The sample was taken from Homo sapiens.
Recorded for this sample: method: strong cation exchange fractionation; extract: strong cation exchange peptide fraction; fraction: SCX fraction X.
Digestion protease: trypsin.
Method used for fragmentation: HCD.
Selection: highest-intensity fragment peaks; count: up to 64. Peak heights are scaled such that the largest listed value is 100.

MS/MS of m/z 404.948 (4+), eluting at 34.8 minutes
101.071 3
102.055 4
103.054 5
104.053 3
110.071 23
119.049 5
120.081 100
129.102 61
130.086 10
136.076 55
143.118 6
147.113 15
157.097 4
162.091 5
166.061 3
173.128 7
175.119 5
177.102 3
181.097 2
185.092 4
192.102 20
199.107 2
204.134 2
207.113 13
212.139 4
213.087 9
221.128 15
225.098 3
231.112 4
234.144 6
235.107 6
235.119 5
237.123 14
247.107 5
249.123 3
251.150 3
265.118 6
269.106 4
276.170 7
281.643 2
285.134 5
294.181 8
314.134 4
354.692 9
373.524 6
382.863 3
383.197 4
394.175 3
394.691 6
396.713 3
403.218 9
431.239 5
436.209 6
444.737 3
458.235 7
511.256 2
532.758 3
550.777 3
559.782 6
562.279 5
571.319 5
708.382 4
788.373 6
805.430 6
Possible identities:
#1 YTFSPDTPHISHSK	99%
Mods: none
Formula: C73H105N19O23
Calculated mass: 1615.7631 Da
Protein's organism: Homo sapiens
Neutral mass: 1615.763 Da
Order not fixed by the main ion series: Y1-T2, F3-S4, D6-T7, S11-H12
Fragment assignments: immonium H = 110.071; immonium F = 120.081; y1-H2O = 129.102; y1-NH3 = 130.086; immonium Y = 136.076; y1 = 147.113; int(SP-CO) = 157.097; y3-H2O++ = 177.102; int(TP-H2O) = 181.097; int(SP) = 185.092; int(TP) = 199.107; int(FS-CO) = 207.113; int(PD) = 213.087; int(TF-CO) = 221.128; int(SH) = 225.098; int(TF-H2O) = 231.112; y2 = 234.144; int(FS) = 235.107; int(PH) = 235.119; a2 = 237.123; b2-H2O = 247.107; int(TF) = 249.123; int(HI) = 251.150; b2 = 265.118; int(PDT) = 314.134; y6++ = 354.692; y10+++ = 373.524; b3-H2O = 394.175; y7++ = 403.218; y8-H2O++ = 444.737; y4 = 458.235; y9++ = 511.256; y10-H2O++ = 550.777; y10++ = 559.782; y5 = 571.319; y6 = 708.382; y7 = 805.430